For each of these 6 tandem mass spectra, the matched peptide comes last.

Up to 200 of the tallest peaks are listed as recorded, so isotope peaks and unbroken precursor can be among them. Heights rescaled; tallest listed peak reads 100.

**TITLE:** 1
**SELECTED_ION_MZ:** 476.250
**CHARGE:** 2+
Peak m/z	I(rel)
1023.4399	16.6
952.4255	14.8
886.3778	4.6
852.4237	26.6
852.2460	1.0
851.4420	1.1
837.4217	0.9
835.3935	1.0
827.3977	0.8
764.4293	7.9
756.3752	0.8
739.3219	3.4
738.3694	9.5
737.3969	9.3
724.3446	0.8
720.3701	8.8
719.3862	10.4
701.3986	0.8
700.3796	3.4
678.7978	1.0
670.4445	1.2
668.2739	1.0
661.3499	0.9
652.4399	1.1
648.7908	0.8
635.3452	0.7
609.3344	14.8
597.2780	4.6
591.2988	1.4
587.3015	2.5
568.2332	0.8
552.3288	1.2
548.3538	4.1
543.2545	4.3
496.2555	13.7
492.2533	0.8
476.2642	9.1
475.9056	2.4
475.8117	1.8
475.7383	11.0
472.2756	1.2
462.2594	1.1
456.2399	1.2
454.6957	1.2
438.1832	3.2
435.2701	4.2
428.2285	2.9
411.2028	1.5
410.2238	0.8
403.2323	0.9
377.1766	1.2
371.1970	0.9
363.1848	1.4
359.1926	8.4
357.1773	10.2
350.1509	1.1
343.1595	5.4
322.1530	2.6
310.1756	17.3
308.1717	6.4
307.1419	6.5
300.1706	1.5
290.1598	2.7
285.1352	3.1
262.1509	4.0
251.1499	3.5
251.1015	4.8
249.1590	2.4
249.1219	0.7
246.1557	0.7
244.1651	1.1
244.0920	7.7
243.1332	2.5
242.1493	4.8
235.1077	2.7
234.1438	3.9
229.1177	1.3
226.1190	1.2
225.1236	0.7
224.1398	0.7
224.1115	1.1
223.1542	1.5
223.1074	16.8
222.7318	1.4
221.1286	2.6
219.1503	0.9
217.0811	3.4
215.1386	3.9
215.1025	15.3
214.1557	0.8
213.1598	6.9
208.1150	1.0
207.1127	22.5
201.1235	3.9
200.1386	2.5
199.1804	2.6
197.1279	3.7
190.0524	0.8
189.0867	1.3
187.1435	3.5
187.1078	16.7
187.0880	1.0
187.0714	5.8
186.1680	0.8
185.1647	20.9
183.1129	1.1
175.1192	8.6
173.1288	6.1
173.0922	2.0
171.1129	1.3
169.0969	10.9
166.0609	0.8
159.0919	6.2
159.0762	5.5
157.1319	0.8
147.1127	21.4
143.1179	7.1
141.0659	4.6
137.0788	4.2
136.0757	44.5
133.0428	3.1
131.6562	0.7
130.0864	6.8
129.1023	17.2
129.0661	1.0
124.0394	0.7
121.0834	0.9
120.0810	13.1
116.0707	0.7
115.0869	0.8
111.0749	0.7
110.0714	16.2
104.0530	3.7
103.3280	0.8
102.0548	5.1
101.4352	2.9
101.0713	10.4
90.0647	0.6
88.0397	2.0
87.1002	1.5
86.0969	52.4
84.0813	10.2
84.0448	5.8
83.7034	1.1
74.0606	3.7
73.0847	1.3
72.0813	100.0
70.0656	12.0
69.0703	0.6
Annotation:
y1 147.1127
y2 310.1756
y3 496.2555
y4 609.3344
y5 737.3969
y6 852.4237
b2 215.1025
b3 343.1595
b4 456.2399
y1-H2O 129.1023
y1-NH3 130.0864
y5-NH3 720.3701
y6-NH3 835.3935
a2 187.1078
QL-CO internal 214.1557
QL internal 242.1493
DQ internal 244.0920
LW internal 300.1706
WY-CO internal 322.1530
WY internal 350.1509
DQL internal 357.1773
QLW internal 428.2285
DQLW internal 543.2545
imm. V 72.0813
imm. Q-NH3 84.0448
imm. K-NH3 84.0813
imm. L/I 86.0969
imm. D 88.0397
imm. Q 101.0713
imm. Y 136.0757
imm. W 159.0919
imm. V isotope 73.0847
imm. L/I isotope 87.1002
imm. Y isotope 137.0788
Proposed peptides: {"VDQLWYK": "almost certain, 99%"}

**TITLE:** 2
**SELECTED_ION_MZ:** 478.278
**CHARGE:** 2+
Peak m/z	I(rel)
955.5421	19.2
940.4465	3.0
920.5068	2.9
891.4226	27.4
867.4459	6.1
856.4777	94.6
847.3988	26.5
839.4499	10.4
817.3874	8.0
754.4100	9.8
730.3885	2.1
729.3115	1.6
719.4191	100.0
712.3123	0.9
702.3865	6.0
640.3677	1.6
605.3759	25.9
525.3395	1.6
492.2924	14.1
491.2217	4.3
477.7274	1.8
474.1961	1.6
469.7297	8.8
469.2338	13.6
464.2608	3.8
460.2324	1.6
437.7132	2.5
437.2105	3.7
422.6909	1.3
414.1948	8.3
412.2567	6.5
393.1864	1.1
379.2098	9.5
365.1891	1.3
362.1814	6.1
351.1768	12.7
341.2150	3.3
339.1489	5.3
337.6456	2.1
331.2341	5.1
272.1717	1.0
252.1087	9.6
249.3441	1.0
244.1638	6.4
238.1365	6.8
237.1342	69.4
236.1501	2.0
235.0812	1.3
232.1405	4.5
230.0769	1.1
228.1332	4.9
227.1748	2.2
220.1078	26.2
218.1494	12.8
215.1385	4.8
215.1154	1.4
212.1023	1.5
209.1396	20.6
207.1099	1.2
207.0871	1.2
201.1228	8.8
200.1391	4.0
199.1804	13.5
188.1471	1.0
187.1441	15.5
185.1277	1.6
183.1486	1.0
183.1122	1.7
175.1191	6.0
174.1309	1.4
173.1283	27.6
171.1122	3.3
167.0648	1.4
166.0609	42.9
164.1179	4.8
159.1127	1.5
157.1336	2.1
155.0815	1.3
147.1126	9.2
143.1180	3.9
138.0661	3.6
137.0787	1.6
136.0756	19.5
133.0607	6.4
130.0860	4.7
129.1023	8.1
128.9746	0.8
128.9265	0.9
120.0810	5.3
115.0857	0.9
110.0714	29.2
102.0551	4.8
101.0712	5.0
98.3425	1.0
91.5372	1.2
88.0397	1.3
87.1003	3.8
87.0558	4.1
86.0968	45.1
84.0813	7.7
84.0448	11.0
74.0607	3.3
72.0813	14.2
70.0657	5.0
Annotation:
y1 175.1191
y2 232.1405
y3 379.2098
y4 492.2924
y5 605.3759
y6 719.4191
y7 856.4777
b2 237.1342
b3 351.1768
b4 464.2608
y2-NH3 215.1154
y3-NH3 362.1814
y6-NH3 702.3865
y7-NH3 839.4499
a2 209.1396
precursor 955.5421
LI-CO internal 199.1804
NL-CO internal 200.1391
LI internal 227.1748
NL internal 228.1332
HN internal 252.1087
NLI internal 341.2150
imm. V 72.0813
imm. L/I 86.0968
imm. N 87.0558
imm. H 110.0714
imm. F 120.0810
imm. L/I isotope 87.1003
b2 isotope 238.1365
Proposed peptides: {"VHNLIFGR": "almost certain, 99%"}

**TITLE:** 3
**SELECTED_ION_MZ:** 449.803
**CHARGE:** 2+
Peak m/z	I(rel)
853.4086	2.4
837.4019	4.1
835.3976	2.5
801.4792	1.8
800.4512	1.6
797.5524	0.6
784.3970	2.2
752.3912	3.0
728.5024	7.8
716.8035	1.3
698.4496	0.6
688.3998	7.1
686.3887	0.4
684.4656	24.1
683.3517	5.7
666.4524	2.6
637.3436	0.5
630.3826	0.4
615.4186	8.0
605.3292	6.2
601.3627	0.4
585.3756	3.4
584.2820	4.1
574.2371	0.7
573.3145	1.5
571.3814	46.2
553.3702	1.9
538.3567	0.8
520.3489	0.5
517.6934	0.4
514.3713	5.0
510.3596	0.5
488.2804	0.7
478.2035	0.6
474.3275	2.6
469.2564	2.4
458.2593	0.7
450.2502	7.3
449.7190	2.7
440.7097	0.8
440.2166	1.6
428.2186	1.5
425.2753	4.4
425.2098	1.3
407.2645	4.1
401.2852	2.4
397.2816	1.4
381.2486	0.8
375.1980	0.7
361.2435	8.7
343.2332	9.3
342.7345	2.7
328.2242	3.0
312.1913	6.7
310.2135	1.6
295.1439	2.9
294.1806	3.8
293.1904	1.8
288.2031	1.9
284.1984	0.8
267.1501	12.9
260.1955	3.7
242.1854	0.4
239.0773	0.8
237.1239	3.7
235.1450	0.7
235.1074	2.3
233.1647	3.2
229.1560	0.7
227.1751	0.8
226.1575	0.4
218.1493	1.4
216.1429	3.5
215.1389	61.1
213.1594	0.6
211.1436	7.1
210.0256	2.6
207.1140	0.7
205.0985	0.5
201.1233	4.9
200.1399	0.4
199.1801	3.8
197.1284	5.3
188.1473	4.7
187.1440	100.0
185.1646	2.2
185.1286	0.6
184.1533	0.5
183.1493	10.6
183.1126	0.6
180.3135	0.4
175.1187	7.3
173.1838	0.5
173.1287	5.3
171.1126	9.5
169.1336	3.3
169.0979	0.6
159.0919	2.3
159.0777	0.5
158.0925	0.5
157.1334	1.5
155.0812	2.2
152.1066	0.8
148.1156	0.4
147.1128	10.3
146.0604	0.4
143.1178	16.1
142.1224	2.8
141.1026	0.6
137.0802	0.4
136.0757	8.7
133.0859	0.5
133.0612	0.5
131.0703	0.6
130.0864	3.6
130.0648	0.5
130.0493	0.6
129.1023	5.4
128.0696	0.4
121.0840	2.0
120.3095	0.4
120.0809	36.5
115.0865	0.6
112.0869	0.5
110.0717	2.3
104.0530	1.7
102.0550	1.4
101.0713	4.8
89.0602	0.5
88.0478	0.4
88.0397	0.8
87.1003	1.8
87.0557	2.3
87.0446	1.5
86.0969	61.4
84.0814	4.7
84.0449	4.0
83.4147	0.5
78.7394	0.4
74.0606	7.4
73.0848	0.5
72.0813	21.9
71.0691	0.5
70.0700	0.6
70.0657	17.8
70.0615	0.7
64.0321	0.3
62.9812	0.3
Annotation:
y1 147.1128
y2 260.1955
y3 361.2435
y4 474.3275
y5 571.3814
y6 684.4656
y6^2 342.7345
y7 797.5524
b2 215.1389
b3 328.2242
b4 425.2753
b5 538.3567
y1-H2O 129.1023
y1-NH3 130.0864
y2-H2O 242.1854
y3-H2O 343.2332
y4-NH3^2 229.1560
y5-H2O 553.3702
y6-H2O 666.4524
b2-H2O 197.1284
b3-H2O 310.2135
b4-H2O 407.2645
b5-H2O 520.3489
a1 74.0606
a2 187.1440
a4 397.2816
LP-CO internal 183.1493
LL-CO internal 199.1801
LP internal 211.1436
LL internal 227.1751
PLT-H2O internal 294.1806
PLT internal 312.1913
imm. P 70.0657
imm. K-NH3 84.0814
imm. L/I 86.0969
imm. P isotope 71.0691
imm. L/I isotope 87.1003
y1 isotope 148.1156
LP-CO internal isotope 184.1533
a2 isotope 188.1473
b2 isotope 216.1429
Proposed peptides: {"TLLPLTLK": "almost certain, 99%"}

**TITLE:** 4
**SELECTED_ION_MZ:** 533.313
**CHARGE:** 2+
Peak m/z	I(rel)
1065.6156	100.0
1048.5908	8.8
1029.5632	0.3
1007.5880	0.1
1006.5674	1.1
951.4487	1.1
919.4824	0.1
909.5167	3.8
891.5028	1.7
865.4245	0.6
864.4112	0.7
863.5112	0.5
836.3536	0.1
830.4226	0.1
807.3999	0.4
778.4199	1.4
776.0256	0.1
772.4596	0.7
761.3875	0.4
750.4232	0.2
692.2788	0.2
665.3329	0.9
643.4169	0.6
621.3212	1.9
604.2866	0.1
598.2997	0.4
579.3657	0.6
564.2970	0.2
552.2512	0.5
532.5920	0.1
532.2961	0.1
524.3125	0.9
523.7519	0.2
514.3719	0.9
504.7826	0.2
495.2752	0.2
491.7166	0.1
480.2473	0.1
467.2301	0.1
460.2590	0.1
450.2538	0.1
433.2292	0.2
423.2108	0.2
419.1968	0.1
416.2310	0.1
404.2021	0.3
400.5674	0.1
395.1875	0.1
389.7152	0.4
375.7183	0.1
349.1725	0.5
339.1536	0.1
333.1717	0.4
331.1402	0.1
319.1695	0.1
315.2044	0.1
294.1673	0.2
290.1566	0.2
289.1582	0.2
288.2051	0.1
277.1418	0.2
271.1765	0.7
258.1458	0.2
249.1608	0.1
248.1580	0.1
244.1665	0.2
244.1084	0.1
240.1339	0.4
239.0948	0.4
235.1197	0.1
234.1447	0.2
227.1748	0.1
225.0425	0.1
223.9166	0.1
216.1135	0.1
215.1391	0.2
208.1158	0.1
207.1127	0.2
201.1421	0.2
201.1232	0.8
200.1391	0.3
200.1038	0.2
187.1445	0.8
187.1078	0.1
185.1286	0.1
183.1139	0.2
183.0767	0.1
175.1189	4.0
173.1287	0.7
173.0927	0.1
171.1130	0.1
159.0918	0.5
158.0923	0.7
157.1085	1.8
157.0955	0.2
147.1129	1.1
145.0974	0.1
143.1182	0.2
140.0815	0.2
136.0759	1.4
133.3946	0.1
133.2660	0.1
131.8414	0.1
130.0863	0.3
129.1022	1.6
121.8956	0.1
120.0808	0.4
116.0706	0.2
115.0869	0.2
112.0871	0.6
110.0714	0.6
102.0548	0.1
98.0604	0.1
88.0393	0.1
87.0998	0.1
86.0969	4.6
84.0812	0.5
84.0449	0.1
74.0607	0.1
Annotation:
y1 175.1189
y2 288.2051
y4 514.3719
y5 643.4169
y6 772.4596
y7 909.5167
b2 294.1673
b3 423.2108
b4 552.2512
b5 665.3329
b5^2 333.1717
b6 778.4199
b6^2 389.7152
b7 891.5028
y1-H2O 157.1085
y1-NH3 158.0923
y2-NH3 271.1765
b2-NH3 277.1418
b6-NH3 761.3875
a6 750.4232
a7 863.5112
precursor-H2O^2 524.3125
precursor 1065.6156
imm. E-H2O 84.0449
imm. L/I 86.0969
imm. E 102.0548
imm. H 110.0714
imm. R-NH3 112.0871
imm. L/I isotope 87.0998
Proposed peptides: {"RHEELLLR": "highly likely, 90%"}

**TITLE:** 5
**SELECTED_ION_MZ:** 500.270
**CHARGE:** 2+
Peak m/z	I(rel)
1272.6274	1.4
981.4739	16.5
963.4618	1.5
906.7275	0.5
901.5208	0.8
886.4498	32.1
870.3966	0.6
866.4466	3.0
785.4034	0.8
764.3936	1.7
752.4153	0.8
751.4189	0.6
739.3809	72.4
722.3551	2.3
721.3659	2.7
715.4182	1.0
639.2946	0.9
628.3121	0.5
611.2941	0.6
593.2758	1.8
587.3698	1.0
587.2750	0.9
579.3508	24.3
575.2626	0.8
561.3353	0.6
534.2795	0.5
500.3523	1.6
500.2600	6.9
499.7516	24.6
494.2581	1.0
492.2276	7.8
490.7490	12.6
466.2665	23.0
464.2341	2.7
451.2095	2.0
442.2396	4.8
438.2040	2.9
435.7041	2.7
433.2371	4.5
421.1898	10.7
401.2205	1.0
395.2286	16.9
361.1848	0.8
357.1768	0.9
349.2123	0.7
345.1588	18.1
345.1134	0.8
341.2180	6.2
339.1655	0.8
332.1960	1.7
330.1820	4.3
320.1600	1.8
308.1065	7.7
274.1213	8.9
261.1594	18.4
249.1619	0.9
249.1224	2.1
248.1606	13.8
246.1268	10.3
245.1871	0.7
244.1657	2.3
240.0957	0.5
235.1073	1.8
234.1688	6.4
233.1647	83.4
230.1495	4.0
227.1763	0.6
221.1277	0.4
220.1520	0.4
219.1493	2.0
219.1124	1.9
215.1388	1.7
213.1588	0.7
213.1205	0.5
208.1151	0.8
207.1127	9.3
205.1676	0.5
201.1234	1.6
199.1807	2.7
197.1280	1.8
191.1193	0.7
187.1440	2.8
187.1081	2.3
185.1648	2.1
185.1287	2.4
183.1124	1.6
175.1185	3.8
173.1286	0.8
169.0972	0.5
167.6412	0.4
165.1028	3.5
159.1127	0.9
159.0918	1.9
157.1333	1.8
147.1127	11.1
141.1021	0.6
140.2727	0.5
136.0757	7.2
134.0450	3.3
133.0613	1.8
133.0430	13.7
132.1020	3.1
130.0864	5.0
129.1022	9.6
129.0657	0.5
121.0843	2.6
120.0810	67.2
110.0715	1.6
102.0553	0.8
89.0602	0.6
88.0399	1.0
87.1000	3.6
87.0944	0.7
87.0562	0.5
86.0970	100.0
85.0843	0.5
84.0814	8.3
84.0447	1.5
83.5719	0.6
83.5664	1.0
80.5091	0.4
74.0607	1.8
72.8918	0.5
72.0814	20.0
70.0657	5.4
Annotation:
y1 147.1127
y2 248.1606
y3 395.2286
y4 466.2665
y5 579.3508
y6 739.3809
y7 886.4498
b2 261.1594
b3 421.1898
b4 534.2795
y1-H2O 129.1022
y1-NH3 130.0864
y2-H2O 230.1495
y5-H2O 561.3353
y6-H2O 721.3659
y6-NH3 722.3551
y6-H2O^2 361.1848
a2 233.1647
IA-CO internal 157.1333
IA internal 185.1287
AF-CO internal 191.1193
AF internal 219.1124
FT-CO internal 221.1277
C[+57.0215]I-CO internal 246.1268
FT internal 249.1224
C[+57.0215]I internal 274.1213
FC[+57.0215] internal 308.1065
AFT internal 320.1600
IAF internal 332.1960
C[+57.0215]IA internal 345.1588
FC[+57.0215]IA internal 492.2276
imm. T 74.0607
imm. K-NH3 84.0814
imm. L/I 86.0970
imm. F 120.0810
imm. C(cam) 133.0430
imm. K-NH3 isotope 85.0843
imm. L/I isotope 87.1000
imm. F isotope 121.0843
imm. C(cam) isotope 134.0450
a2 isotope 234.1688
y2 isotope 249.1619
Proposed peptides: {"LFC[+57.0215]IAFTK": "almost certain, 99%"}

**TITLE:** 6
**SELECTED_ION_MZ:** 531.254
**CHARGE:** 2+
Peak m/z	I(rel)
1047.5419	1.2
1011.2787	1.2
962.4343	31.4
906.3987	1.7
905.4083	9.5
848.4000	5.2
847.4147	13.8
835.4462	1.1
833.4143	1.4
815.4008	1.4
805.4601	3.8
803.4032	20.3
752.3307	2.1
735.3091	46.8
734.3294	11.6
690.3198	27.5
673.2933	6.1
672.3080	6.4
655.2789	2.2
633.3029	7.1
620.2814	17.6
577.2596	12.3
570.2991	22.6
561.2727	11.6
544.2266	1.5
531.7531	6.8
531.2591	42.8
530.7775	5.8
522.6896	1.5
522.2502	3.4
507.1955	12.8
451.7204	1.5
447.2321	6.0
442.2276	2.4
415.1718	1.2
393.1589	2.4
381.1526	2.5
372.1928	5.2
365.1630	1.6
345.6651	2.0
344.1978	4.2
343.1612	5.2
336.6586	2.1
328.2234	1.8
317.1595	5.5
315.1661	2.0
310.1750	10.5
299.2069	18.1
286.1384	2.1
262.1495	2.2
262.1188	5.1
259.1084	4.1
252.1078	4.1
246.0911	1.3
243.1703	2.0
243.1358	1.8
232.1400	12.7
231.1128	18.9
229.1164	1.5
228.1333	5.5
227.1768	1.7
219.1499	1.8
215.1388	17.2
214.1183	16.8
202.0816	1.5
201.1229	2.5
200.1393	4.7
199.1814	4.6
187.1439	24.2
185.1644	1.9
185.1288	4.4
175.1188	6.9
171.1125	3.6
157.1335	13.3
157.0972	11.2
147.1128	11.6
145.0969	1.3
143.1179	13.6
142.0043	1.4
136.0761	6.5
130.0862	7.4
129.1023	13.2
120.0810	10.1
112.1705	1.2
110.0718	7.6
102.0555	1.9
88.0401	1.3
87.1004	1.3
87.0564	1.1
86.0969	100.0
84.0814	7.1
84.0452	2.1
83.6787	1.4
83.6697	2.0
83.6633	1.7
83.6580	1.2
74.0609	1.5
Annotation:
y1 147.1128
y2 310.1750
y3 447.2321
y4 561.2727
y5 690.3198
y5^2 345.6651
y6 803.4032
b2 259.1084
b3 372.1928
b6 752.3307
y1-H2O 129.1023
y1-NH3 130.0862
y5-H2O 672.3080
y5-NH3 673.2933
y5-H2O^2 336.6586
b6-H2O 734.3294
b6-NH3 735.3091
a1 84.0452
a2 231.1128
a3 344.1978
precursor-H2O^2 522.2502
precursor^2 531.2591
IE-CO internal 215.1388
IE internal 243.1358
NH internal 252.1078
ENH internal 381.1526
NHY internal 415.1718
imm. K-NH3 84.0814
imm. L/I 86.0969
imm. N 87.0564
imm. E 102.0555
imm. H 110.0718
imm. F 120.0810
imm. Y 136.0761
imm. L/I isotope 87.1004
Proposed peptides: {"[-17.0265]-QFIENHYK": "almost certain, 99%"}

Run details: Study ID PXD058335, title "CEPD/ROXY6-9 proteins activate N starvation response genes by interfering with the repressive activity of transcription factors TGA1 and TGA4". The sample was obtained from Arabidopsis thaliana. Protein cleavage by trypsin. Instrument of acquisition: Q Exactive HF. Where isotope peaks gave a fragment's charge, it was converted to its singly charged m/z.